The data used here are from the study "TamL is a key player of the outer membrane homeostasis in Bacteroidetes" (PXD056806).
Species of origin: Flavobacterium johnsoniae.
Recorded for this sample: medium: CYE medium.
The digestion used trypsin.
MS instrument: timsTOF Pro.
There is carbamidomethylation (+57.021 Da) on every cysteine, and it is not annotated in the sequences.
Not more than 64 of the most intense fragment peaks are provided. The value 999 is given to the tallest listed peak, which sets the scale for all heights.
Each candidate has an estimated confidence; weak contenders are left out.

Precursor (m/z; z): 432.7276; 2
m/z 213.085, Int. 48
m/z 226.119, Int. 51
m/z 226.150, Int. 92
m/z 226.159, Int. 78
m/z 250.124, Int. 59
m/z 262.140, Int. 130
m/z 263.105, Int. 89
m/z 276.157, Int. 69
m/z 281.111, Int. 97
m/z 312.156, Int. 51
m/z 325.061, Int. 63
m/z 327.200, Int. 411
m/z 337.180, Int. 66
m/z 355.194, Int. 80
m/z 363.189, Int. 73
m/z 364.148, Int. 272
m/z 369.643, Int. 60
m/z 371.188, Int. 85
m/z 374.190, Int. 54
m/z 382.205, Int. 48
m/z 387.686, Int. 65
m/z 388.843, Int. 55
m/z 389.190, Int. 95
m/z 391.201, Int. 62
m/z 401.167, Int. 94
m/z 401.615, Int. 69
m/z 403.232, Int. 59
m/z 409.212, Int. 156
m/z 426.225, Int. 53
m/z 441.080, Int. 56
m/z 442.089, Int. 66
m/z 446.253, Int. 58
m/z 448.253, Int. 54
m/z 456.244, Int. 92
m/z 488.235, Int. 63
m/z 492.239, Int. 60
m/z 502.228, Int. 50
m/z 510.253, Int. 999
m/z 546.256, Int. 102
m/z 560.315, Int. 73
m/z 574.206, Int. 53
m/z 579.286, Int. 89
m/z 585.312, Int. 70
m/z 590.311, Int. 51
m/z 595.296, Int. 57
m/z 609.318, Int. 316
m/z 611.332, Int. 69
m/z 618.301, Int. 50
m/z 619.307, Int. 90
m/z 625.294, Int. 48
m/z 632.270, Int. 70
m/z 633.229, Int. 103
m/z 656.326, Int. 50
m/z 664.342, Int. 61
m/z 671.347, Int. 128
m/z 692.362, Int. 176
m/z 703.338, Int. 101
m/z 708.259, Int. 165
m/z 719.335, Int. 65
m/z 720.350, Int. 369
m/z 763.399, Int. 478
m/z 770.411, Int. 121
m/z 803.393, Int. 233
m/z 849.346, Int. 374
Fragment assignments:
y2	262.140
a4	327.200
b4	355.194
int TFD	364.148
y7(2+)	382.205
y3-H2O	391.201
y3	409.212
b5	456.244
y4-H2O	492.239
y4	510.253
b6-H2O	585.312
y5	609.318
y6	692.362
y7	763.399
ID: TAT(-18.01)VTFDK (fairly confident)
Modified residues: dehydration on T3 | Formula: C39H61N9O13 | Error: +2.0 ppm | Intensity explained: 43% | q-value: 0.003 | Observed mass: 863.441 Da